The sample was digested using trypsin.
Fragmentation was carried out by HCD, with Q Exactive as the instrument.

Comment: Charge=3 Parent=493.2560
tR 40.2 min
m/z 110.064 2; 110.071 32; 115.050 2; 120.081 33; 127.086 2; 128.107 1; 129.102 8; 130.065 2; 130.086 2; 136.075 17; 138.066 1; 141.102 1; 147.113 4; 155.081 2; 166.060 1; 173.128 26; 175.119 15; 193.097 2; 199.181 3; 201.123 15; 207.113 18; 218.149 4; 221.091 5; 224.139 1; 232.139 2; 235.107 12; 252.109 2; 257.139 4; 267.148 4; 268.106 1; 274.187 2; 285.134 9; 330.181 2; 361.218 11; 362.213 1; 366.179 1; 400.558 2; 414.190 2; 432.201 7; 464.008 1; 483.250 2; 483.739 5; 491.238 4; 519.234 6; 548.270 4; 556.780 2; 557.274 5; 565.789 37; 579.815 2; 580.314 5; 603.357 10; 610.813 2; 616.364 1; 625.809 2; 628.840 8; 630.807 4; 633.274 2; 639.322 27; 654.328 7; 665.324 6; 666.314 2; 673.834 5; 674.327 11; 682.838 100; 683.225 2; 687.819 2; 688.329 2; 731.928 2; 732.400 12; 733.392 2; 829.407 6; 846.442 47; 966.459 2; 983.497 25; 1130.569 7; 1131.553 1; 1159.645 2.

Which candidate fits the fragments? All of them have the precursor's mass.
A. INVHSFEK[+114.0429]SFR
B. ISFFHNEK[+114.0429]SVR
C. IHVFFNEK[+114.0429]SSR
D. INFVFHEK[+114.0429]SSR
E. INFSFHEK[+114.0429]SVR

B. Matched b and y fragment ions: 3 for A, 12 for B, 3 for C, 3 for D and 7 for E.

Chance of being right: 0.99
Explained peaks: 110.071 (immonium H); 120.081 (immonium F); 173.128 (a_2); 175.119 (y_1); 201.123 (b_2); 207.113 (internal SF-CO); 235.107 (internal SF); 252.109 (internal HN); 257.139 (internal FH-CO); 274.187 (y_2); 285.134 (internal FH); 330.181 (b_3-H2O); 361.218 (y_3); 432.201 (internal FFH); 483.250 (y_7-H2O(2+)); 483.739 (y_7-NH3(2+)); 519.234 (internal SFFH); 556.780 (y_8-H2O(2+)); 557.274 (y_8-NH3(2+)); 565.789 (y_8(2+)); 603.357 (y_4); 630.807 (y_9-NH3(2+)); 639.322 (y_9(2+)); 673.834 (y_10-H2O(2+)); 674.327 (y_10-NH3(2+)); 682.838 (y_10(2+)); 732.400 (y_5); 846.442 (y_6); 983.497 (y_7); 1130.569 (y_8)